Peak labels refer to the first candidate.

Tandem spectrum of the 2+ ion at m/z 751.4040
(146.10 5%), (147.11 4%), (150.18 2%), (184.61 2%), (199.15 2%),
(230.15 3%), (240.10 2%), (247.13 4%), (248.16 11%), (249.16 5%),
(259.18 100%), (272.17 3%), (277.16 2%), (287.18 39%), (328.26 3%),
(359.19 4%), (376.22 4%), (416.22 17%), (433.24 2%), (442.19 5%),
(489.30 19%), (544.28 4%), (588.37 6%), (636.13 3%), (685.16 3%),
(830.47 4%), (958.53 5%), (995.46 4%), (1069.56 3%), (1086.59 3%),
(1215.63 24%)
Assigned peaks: [(489.30, "y5"), (416.22, "b4"), (147.11, "y1"), (1069.56, "y11-NH3"), (1086.59, "y11")]
Top candidate: KSEAPPAFGQSGVVK
P(correct): 60%
Neutral mass: 1500.793 Da

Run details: Organism of origin: Caenorhabditis elegans. Sample details: material: whole worm lysate, RNA bait pulldown; time: gravid adult; medium: NGM plates with E. coli HB101. The protease used was trypsin. MS/MS acquired on Q Exactive. Fragment peaks have been charge-reduced to 1+ wherever their charge could be determined.